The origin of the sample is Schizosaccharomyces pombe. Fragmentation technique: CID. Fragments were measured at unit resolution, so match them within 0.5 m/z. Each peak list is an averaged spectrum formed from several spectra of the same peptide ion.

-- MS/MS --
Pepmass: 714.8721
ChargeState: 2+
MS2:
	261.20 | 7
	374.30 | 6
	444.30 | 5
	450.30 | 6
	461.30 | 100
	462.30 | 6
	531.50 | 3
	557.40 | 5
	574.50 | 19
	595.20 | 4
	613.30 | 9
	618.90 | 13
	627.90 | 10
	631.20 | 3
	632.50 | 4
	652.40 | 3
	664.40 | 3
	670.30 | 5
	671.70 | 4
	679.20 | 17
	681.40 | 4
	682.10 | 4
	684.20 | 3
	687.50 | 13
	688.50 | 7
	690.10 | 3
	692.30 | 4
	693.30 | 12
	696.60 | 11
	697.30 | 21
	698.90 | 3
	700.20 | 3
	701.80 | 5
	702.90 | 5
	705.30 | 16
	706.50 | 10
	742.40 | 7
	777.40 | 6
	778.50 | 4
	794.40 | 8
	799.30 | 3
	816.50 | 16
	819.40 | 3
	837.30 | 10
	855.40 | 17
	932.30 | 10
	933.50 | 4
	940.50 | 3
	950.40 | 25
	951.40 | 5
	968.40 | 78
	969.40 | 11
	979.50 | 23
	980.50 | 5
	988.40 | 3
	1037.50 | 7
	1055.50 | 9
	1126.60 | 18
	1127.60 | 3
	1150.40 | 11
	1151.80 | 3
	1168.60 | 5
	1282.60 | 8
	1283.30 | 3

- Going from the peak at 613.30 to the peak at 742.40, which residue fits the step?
  The distance between the peaks is 129.10, which fits the residue mass of glutamate (E), 129.04.

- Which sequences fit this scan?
  SSQFYEILSLNK - almost certain

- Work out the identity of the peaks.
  {"261.20": "y2", "374.30": "y3", "444.30": "y4-NH3", "450.30": "b4", "461.30": "y4", "462.30": "y4 iso1", "557.40": "y5-NH3", "574.50": "y5", "595.20": "b5-H2O", "613.30": "b5", "618.90": "y10-H2O++", "627.90": "y10++", "687.50": "y6", "688.50": "y6 iso1", "742.40": "b6", "816.50": "y7", "837.30": "b7-H2O", "855.40": "b7", "940.50": "a8", "950.40": "b8-H2O", "968.40": "b8", "969.40": "b8 iso1", "979.50": "y8", "980.50": "y8 iso1", "1037.50": "b9-H2O", "1055.50": "b9", "1126.60": "y9", "1127.60": "y9 iso1", "1168.60": "b10", "1282.60": "b11"}